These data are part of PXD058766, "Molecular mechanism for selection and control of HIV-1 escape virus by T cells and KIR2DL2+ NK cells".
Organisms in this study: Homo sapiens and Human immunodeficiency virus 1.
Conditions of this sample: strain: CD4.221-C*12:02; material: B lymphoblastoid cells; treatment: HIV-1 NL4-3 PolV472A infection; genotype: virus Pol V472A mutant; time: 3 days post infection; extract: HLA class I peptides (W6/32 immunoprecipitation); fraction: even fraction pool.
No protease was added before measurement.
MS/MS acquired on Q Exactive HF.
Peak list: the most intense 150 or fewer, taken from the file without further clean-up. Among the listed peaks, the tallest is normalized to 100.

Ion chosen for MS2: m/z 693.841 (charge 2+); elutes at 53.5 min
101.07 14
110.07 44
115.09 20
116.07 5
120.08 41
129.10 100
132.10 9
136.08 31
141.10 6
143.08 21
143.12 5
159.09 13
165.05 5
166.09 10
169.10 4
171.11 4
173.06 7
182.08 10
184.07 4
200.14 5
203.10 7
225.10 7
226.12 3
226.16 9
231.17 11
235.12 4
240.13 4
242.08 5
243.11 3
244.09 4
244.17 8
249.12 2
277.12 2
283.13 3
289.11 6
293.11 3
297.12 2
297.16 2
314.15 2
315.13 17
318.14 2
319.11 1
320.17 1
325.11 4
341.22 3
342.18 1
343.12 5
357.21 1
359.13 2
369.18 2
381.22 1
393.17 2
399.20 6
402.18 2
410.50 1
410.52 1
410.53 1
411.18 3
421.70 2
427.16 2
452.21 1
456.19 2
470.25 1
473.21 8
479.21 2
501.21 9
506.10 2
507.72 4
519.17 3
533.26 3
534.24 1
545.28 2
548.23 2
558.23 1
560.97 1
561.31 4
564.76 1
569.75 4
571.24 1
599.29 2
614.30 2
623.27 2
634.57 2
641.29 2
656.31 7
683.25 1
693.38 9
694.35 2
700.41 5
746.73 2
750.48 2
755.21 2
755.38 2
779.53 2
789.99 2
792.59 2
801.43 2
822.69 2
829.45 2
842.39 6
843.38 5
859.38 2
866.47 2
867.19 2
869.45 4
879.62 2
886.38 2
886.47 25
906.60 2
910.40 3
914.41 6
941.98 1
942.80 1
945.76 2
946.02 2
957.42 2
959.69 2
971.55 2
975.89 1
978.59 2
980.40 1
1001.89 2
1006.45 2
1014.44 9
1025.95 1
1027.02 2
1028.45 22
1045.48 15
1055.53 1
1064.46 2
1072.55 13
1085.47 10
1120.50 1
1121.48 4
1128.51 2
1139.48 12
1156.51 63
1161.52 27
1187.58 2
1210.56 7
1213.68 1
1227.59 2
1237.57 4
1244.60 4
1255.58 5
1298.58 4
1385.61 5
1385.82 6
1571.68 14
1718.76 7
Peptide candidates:
* AAGDWGERANQVL 99%
Modifications: none
Elemental formula: C59H91N19O20
Theoretical neutral mass: 1385.6688 Da
Protein's organism: Homo sapiens
Order not shown by the fragments: none
Assignments: 1156.51 b11; 886.47 y8; 1028.45 b10; 143.08 b2; 115.09 a2; 315.13 b4; 101.07 imm. Q; 159.09 imm. W; 1072.55 y9; 1139.48 b11-NH3; 231.17 y2; 501.21 b5; 132.10 y1; 473.21 a5; 914.41 b9; 1255.58 b12; 843.38 b8; 700.41 y6; 1244.60 y11; 569.75 b11-H2O 2+; 1237.57 b12-H2O; 244.09 int(AGD); 869.45 y8-NH3; 341.22 y3-H2O; 614.30 y11-NH3 2+; 1227.59 a12; 359.13 int(GDW); 314.15 int(ANQ); 1128.51 a11; 297.12 b4-H2O; 829.45 y7; 1187.58 y10; 342.18 int(NQV); 1055.53 y9-NH3; 558.23 b6; 470.25 int(RANQ)